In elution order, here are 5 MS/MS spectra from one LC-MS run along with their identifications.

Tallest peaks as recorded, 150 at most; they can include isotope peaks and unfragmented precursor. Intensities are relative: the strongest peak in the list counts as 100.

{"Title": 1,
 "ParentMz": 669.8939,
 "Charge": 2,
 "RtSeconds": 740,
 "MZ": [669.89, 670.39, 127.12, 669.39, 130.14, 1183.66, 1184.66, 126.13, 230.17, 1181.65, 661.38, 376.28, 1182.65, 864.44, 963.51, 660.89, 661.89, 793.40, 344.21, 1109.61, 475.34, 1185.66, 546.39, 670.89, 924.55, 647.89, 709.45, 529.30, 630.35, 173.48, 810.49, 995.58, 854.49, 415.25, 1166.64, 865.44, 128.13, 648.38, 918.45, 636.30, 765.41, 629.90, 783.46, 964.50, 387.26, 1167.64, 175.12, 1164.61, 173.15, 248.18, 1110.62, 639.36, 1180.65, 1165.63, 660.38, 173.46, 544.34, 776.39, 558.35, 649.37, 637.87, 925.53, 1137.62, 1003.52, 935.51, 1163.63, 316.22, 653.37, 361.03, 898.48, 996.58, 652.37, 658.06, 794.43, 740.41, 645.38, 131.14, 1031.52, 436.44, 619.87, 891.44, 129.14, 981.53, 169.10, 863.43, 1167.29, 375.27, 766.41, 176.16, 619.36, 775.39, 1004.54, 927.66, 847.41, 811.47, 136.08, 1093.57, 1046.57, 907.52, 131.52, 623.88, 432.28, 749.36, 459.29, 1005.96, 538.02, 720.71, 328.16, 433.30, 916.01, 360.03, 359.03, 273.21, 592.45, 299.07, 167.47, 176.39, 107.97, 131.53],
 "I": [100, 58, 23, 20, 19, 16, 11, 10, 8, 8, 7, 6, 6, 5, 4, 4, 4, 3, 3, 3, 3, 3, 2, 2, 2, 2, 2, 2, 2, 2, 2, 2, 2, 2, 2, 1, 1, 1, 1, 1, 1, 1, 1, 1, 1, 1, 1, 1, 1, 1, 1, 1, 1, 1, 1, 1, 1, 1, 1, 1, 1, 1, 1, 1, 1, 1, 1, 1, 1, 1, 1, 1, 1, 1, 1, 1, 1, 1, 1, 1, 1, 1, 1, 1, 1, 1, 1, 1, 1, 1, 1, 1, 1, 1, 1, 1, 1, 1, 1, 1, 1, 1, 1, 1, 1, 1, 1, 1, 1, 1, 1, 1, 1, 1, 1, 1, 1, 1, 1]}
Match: [+229.1629]-NANTYAVK[+229.1629] [0.99]
Assigned peaks: 376.28 [y1], 475.34 [y2], 546.39 [y3], 709.45 [y4], 810.49 [y5], 924.55 [y6], 995.58 [y7], 344.21 [b1], 415.25 [b2], 529.30 [b3], 630.35 [b4], 793.40 [b5], 864.44 [b6], 963.51 [b7], 907.52 [y6-NH3], 775.39 [b5-H2O], 776.39 [b5-NH3], 847.41 [b6-NH3], 316.22 [a1], 387.26 [a2], 765.41 [a5], 660.89 [prec-H2O(2+)], 661.38 [prec-NH3(2+)], 669.89 [prec(2+)], 136.08 [immonium Y], 230.17 [whole tag], 126.13 [tag reporter], 127.12 [tag reporter], 128.13 [tag reporter], 129.14 [tag reporter], 130.14 [tag reporter], 131.14 [tag reporter], 661.89 [prec-NH3(2+)+i], 670.39 [prec(2+)+i], 670.89 [prec(2+)+2i], 766.41 [a5+i], 865.44 [b6+i], 996.58 [y7+i]

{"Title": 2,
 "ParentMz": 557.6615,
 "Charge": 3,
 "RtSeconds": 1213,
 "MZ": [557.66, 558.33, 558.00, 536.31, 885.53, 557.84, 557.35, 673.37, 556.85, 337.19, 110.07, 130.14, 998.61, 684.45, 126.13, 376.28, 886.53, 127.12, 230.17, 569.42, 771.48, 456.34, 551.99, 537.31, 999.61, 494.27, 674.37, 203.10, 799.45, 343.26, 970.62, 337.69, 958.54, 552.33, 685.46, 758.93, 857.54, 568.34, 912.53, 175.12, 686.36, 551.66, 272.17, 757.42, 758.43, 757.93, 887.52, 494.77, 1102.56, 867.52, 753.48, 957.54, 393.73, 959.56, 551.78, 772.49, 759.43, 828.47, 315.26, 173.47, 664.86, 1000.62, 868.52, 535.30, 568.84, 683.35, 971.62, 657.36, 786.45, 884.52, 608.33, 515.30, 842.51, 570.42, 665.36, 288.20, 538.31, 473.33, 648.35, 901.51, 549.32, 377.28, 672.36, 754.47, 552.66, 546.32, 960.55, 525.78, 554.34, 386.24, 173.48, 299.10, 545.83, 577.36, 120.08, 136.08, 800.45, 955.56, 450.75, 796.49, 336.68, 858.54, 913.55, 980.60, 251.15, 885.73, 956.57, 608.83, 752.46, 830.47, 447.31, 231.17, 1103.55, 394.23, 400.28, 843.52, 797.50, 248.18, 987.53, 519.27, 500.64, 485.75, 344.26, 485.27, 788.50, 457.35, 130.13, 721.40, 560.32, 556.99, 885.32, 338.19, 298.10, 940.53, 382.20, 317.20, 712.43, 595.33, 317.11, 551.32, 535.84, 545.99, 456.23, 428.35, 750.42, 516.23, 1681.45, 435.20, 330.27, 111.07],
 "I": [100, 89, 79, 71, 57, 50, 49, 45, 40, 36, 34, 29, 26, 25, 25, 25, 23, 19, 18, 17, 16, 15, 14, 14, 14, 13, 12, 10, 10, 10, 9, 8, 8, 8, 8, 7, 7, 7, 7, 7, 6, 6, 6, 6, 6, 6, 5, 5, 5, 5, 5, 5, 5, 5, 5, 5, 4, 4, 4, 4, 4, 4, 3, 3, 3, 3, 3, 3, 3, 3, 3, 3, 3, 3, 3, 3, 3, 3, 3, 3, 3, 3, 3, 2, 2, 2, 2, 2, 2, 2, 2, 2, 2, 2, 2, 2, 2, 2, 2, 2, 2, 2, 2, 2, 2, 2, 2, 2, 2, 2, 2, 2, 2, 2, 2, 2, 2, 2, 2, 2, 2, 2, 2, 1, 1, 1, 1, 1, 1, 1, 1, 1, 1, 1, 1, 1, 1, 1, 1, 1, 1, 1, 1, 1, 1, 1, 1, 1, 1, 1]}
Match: [+229.1629]-IIIN[+0.9840]SNIHC[+57.0215]K[+229.1629] [0.99]
Assigned peaks: 376.28 [y1], 536.31 [y2], 673.37 [y3], 337.19 [y3(2+)], 786.45 [y4], 393.73 [y4(2+)], 450.75 [y5(2+)], 987.53 [y6], 494.27 [y6(2+)], 1102.56 [y7], 551.78 [y7(2+)], 608.33 [y8(2+)], 664.86 [y9(2+)], 343.26 [b1], 456.34 [b2], 569.42 [b3], 684.45 [b4], 771.48 [b5], 885.53 [b6], 998.61 [b7], 568.34 [b8(2+)], 648.35 [b9(2+)], 485.75 [y6-NH3(2+)], 753.48 [b5-H2O], 867.52 [b6-H2O], 980.60 [b7-H2O], 315.26 [a1], 428.35 [a2], 970.62 [a7], 551.66 [prec-H2O(3+)], 551.99 [prec-NH3(3+)], 557.66 [prec(3+)], 251.15 [int(IH)], 298.10 [int(HC[+57.0215])], 299.10 [int(N[+0.9840]SN-H2O)], 317.11 [int(N[+0.9840]SN)], 110.07 [immonium H], 230.17 [whole tag], 126.13 [tag reporter], 127.12 [tag reporter], 130.13 [tag reporter], 130.14 [tag reporter], 111.07 [immonium H+i], 231.17 [whole tag+i], 337.69 [y3(2+)+i], 338.19 [y3(2+)+2i], 344.26 [b1+i], 377.28 [y1+i], 394.23 [y4(2+)+i], 457.35 [b2+i], 494.77 [y6(2+)+i], 537.31 [y2+i], 538.31 [y2+2i], 552.33 [prec-NH3(3+)+i], 558.00 [prec(3+)+i], 558.33 [prec(3+)+2i], 568.84 [b8(2+)+i], 608.83 [y8(2+)+i], 665.36 [y9(2+)+i], 674.37 [y3+i], 772.49 [b5+i], 868.52 [b6-H2O+i], 886.53 [b6+i], 971.62 [a7+i], 999.61 [b7+i], 1000.62 [b7+2i]

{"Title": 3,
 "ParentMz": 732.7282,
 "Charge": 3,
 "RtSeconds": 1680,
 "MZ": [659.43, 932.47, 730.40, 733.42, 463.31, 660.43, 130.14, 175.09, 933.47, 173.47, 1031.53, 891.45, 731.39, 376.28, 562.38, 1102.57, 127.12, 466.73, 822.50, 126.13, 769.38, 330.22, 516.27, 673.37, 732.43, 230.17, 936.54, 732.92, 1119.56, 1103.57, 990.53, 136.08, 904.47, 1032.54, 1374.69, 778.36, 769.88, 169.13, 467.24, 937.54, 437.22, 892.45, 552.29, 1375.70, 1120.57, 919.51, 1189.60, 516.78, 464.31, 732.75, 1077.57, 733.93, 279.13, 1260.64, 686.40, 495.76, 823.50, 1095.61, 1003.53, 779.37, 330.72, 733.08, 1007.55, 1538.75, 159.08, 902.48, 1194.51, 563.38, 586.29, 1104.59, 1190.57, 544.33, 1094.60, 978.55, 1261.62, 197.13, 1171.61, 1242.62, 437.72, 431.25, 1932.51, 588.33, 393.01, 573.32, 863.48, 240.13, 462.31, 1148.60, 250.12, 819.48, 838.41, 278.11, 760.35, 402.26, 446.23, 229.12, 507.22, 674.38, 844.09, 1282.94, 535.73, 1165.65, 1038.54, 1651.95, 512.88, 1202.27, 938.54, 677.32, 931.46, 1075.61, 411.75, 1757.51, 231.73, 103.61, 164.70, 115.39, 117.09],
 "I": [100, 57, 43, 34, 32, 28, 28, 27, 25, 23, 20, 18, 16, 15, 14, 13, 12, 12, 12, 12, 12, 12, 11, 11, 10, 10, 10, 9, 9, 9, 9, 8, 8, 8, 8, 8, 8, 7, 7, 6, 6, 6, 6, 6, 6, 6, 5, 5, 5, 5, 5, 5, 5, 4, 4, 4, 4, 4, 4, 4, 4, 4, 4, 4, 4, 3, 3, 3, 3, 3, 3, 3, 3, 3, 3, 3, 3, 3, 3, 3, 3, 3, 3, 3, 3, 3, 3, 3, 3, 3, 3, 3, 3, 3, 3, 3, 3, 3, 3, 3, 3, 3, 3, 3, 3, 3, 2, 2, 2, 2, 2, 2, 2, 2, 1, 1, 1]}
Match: [+229.1629]-NSIEGW[+15.9949]VASANYPVSK[+229.1629] [0.90]
Assigned peaks: 376.28 [y1], 463.31 [y2], 562.38 [y3], 659.43 [y4], 330.22 [y4(2+)], 822.50 [y5], 411.75 [y5(2+)], 936.54 [y6], 1094.60 [y8], 1165.65 [y9], 431.25 [b2], 544.33 [b3], 673.37 [b4], 730.40 [b5], 932.47 [b6], 1031.53 [b7], 1102.57 [b8], 1189.60 [b9], 1260.64 [b10], 1374.69 [b11], 919.51 [y6-NH3], 990.53 [y7-NH3], 1077.57 [y8-NH3], 1148.60 [y9-NH3], 1171.61 [b9-H2O], 1242.62 [b10-H2O], 904.47 [a6], 159.08 [int(AS)], 169.13 [int(PV-CO)], 197.13 [int(PV)], 250.12 [int(NY-CO)], 278.11 [int(NY)], 136.08 [immonium Y], 230.17 [whole tag], 126.13 [tag reporter], 127.12 [tag reporter], 130.14 [tag reporter], 330.72 [y4(2+)+i], 464.31 [y2+i], 660.43 [y4+i], 674.38 [b4+i], 731.39 [b5+i], 823.50 [y5+i], 933.47 [b6+i], 937.54 [y6+i], 938.54 [y6+2i], 1032.54 [b7+i], 1095.61 [y8+i], 1103.57 [b8+i], 1375.70 [b11+i]

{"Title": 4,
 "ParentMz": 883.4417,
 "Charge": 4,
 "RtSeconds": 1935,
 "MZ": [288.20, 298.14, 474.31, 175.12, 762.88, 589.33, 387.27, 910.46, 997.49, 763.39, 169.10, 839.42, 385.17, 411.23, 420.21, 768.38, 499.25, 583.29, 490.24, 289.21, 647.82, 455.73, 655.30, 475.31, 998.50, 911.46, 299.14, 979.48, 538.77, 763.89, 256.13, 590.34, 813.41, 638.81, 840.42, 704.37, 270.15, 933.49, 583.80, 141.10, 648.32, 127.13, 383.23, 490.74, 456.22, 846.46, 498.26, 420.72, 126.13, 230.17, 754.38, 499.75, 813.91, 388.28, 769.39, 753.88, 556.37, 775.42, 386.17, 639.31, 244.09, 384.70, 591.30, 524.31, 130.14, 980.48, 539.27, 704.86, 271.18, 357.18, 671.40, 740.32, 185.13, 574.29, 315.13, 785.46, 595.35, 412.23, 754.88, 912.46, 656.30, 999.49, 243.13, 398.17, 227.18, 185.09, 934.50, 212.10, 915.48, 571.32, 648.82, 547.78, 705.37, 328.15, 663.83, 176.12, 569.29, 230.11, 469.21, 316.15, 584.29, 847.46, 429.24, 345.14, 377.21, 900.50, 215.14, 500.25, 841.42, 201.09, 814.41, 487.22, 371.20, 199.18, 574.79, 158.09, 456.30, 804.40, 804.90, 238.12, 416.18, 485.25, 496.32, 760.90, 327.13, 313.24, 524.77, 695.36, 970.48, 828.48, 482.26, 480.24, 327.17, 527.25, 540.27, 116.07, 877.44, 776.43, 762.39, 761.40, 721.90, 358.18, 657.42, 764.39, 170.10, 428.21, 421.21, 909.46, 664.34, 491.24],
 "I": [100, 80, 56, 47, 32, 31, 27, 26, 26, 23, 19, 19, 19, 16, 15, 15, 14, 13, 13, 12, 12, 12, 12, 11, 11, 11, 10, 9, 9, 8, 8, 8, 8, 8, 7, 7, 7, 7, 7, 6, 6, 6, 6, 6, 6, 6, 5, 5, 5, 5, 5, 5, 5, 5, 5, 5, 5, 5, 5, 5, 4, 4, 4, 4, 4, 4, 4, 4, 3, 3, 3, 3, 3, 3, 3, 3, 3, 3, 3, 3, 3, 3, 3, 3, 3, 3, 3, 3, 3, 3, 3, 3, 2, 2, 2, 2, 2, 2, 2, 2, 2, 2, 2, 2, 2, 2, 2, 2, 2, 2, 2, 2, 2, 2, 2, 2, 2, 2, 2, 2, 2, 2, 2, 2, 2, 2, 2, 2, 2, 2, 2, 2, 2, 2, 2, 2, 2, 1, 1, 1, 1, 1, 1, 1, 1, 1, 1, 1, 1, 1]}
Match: [+229.1629]-M[+15.9949]YDLAASPAEILAADGATPTK[+229.1629]DNC[+47.9847]DSVIR [0.90]
Assigned peaks: 175.12 [y1], 288.20 [y2], 387.27 [y3], 474.31 [y4], 589.33 [y5], 740.32 [y6], 663.83 [y9(2+)], 762.88 [y11(2+)], 813.41 [y12(2+)], 877.44 [y14(2+)], 377.21 [b1], 655.30 [b3], 768.38 [b4], 839.42 [b5], 910.46 [b6], 997.49 [b7], 158.09 [y1-NH3], 271.18 [y2-NH3], 456.30 [y4-H2O], 571.32 [y5-H2O], 753.88 [y11-H2O(2+)], 754.38 [y11-NH3(2+)], 804.40 [y12-H2O(2+)], 591.30 [b3-CH4SO], 775.42 [b5-CH4SO], 846.46 [b6-CH4SO], 933.49 [b7-CH4SO], 979.48 [b7-H2O], 141.10 [int(PA-CO)], 169.10 [int(PA)], 185.09 [int(SP)], 185.13 [int(LA)], 199.18 [int(IL-CO)], 201.09 [int(AE)], 212.10 [int(AAS-H2O)], 215.14 [int(EI-CO)], 227.18 [int(IL)], 230.11 [int(AAS)], 238.12 [int(ASP-H2O)], 243.13 [int(EI)], 244.09 [int(ADG)], 256.13 [int(ASP)], 270.15 [int(ATP)], 298.14 [int(PAE)], 315.13 [int(AADG)], 327.17 [int(AASP)], 345.14 [int(DGAT)], 385.17 [int(SPAE)], 411.23 [int(PAEI)], 524.31 [int(PAEIL)], 556.37 [int(PTK[+229.1629])], 595.35 [int(PAEILA)], 657.42 [int(TPTK[+229.1629])], 671.40 [int(PTK[+229.1629]D)], 230.17 [whole tag], 126.13 [tag reporter], 127.13 [tag reporter], 130.14 [tag reporter], 170.10 [int(PA)+i], 176.12 [y1+i], 289.21 [y2+i], 299.14 [int(PAE)+i], 386.17 [int(SPAE)+i], 388.28 [y3+i], 412.23 [int(PAEI)+i], 475.31 [y4+i], 590.34 [y5+i], 656.30 [b3+i], 754.88 [y11-NH3(2+)+i], 763.39 [y11(2+)+i], 763.89 [y11(2+)+2i], 764.39 [y11(2+)+3i], 769.39 [b4+i], 776.43 [b5-CH4SO+i], 804.90 [y12-H2O(2+)+i], 813.91 [y12(2+)+i], 814.41 [y12(2+)+2i], 840.42 [b5+i], 841.42 [b5+2i], 847.46 [b6-CH4SO+i], 911.46 [b6+i], 912.46 [b6+2i], 934.50 [b7-CH4SO+i], 980.48 [b7-H2O+i], 998.50 [b7+i], 999.49 [b7+2i]

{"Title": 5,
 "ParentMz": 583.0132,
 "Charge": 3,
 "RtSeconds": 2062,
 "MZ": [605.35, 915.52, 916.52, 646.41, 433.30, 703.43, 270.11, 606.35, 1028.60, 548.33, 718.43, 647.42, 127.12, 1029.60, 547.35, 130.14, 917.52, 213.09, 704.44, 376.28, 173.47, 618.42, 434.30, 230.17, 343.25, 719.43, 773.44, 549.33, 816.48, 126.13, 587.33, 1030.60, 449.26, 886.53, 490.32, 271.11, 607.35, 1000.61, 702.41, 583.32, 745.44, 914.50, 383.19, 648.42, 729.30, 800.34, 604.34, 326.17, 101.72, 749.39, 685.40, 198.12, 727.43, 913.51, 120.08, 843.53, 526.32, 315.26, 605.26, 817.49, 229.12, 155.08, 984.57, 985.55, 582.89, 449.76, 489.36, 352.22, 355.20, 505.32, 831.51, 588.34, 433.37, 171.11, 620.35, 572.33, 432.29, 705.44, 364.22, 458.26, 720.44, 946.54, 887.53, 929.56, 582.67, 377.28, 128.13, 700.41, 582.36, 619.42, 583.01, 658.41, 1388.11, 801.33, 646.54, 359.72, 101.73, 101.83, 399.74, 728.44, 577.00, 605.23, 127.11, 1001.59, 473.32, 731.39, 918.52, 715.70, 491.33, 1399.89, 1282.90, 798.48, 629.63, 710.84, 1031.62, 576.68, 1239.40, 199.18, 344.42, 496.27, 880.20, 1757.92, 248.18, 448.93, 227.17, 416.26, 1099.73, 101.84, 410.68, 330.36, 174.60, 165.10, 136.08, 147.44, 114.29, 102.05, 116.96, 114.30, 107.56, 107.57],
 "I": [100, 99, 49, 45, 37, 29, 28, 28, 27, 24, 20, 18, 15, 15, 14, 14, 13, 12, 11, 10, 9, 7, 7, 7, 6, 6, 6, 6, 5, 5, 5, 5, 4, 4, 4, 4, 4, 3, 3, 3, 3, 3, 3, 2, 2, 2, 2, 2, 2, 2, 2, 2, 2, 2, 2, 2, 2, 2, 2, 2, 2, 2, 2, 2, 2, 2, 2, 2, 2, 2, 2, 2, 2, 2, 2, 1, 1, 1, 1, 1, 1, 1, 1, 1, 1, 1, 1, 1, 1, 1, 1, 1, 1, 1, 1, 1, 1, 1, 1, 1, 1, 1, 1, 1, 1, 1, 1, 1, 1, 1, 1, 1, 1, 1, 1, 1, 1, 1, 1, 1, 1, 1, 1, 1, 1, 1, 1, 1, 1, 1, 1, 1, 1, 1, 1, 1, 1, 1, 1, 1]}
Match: [+229.1629]-LFGVGPDLLGDGK[+229.1629] selected as M+1 [0.99]
Assigned peaks: 376.28 [y1], 433.30 [y2], 548.33 [y3], 605.35 [y4], 718.43 [y5], 831.51 [y6], 416.26 [y6(2+)], 946.54 [y7], 343.25 [b1], 490.32 [b2], 547.35 [b3], 646.41 [b4], 703.43 [b5], 915.52 [b7], 1028.60 [b8], 587.33 [y4-H2O], 700.41 [y5-H2O], 620.35 [y11-NH3(2+)], 315.26 [a1], 618.42 [a4], 1000.61 [a8], 576.68 [prec-H2O(3+)], 577.00 [prec-NH3(3+)], 155.08 [int(GP)], 171.11 [int(LG)], 199.18 [int(LL-CO)], 213.09 [int(PD)], 227.17 [int(LL)], 229.12 [int(DL)], 270.11 [int(GPD)], 326.17 [int(PDL)], 383.19 [int(GPDL)], 496.27 [int(PDLLG)], 120.08 [immonium F], 230.17 [whole tag], 126.13 [tag reporter], 127.12 [tag reporter], 128.13 [tag reporter], 130.14 [tag reporter], 271.11 [int(GPD)+i], 377.28 [y1+i], 434.30 [y2+i], 491.33 [b2+i], 549.33 [y3+i], 606.35 [y4+i], 607.35 [y4+2i], 619.42 [a4+i], 647.42 [b4+i], 648.42 [b4+2i], 704.44 [b5+i], 705.44 [b5+2i], 719.43 [y5+i], 720.44 [y5+2i], 916.52 [b7+i], 917.52 [b7+2i], 918.52 [b7+3i], 1029.60 [b8+i]

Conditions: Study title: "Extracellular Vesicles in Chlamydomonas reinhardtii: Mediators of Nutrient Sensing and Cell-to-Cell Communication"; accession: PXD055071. The specimen is from Chlamydomonas reinhardtii. Recorded for this sample: material: extracellular vesicles from culture medium. The proteins underwent trypsin digestion. The fragmentation method was HCD, and the measurements were made on Orbitrap Fusion.